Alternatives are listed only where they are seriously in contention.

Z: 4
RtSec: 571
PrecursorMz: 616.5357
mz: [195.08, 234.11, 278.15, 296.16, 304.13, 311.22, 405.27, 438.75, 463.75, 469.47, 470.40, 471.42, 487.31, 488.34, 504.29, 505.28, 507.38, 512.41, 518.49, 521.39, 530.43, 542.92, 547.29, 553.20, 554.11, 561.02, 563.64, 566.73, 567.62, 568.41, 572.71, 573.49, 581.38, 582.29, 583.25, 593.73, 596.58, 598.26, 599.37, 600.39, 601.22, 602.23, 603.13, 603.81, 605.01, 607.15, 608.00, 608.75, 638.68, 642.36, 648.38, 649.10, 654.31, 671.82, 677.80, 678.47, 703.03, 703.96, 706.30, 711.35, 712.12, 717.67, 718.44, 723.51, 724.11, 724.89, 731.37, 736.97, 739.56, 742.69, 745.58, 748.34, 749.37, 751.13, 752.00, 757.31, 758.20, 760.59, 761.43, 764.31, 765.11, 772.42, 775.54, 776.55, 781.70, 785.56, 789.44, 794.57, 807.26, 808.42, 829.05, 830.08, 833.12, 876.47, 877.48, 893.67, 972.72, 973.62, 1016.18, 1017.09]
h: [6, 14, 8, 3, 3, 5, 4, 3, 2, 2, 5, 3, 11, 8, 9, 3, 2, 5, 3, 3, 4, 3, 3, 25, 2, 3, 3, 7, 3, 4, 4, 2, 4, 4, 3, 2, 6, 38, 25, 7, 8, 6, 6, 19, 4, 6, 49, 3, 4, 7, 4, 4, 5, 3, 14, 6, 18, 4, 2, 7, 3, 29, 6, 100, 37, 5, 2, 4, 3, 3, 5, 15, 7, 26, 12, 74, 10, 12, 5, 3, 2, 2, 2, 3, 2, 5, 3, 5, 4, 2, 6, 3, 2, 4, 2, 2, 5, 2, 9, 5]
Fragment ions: 195.08 b2; 278.15 b3-H2O; 296.16 b3; 487.31 y4-NH3; 504.29 y4; 505.28 y4 iso1; 553.20 y14³⁺; 601.22 y5-H2O; 677.80 y18³⁺; 703.03 y12²⁺; 723.51 y19³⁺; 748.34 y6; 749.37 y6 iso1; 757.31 y20³⁺; 760.59 y13²⁺; 807.26 b8; 808.42 b8 iso1; 876.47 y7; 877.48 y7 iso1; 1016.18 y18²⁺
Leading candidate: GHTHSSAEHDKNQSAKEDVTER
ID confidence: 0.99
Modifications: none
Calculated mass: 2462.1171 Da
Precursor mass error: -1.4 ppm
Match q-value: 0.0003
Taxon: Homo sapiens
Order not shown by the fragments: G1-H2, S5-E8, K11-A15, E17-D18, V19-R22

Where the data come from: Sample origin: Homo sapiens. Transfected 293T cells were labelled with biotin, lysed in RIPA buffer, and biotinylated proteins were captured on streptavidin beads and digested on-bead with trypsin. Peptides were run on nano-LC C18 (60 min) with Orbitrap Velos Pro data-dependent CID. Recorded for this sample: strain: HEK293T; material: cells, streptavidin pull-down of biotinylated proteins; treatment: biotin; dose: 50 µM biotin; time: 18 h biotin labelling; medium: DMEM with 10% fetal bovine serum. For digestion, trypsin was used. MS/MS on LTQ Orbitrap Velos, fragmentation by CID. Low-resolution MS/MS; allow 0.5 m/z on fragment masses.